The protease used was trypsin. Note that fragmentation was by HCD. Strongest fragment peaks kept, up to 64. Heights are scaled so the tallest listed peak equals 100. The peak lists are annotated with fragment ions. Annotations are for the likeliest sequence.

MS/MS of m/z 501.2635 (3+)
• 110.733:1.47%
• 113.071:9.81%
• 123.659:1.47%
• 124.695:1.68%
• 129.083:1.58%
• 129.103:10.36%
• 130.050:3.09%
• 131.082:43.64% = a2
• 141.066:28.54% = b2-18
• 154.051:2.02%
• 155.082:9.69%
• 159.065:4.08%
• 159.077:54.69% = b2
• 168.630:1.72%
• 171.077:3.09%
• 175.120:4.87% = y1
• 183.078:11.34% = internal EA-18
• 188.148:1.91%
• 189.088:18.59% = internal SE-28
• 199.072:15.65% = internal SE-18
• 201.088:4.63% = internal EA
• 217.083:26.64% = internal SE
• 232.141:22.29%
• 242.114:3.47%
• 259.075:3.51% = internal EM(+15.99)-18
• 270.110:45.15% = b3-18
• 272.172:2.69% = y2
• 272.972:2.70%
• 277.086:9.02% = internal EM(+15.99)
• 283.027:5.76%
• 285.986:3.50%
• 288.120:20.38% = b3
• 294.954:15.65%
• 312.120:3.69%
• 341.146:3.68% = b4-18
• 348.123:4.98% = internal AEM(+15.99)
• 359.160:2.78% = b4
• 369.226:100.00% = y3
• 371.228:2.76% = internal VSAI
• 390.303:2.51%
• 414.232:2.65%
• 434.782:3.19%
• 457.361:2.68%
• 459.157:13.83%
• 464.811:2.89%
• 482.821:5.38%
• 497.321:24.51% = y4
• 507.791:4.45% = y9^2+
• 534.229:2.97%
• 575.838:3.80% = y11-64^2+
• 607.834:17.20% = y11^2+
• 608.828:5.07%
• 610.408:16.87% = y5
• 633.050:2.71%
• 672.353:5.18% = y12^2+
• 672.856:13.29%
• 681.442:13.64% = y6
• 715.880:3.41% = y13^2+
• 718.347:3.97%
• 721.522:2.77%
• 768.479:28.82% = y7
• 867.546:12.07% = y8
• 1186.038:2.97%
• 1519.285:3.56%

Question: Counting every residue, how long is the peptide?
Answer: Length: 14 residues.

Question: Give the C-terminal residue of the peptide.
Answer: Arginine [R].

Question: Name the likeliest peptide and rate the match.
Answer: ASEAEM(+15.99)VSAIKPPR
Certainty: 99%
Could also be: nothing close

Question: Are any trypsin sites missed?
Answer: There are none.

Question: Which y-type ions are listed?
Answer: y1, y2, y3, y4, y5, y6, y7, y8, y9, y11, y12 and y13.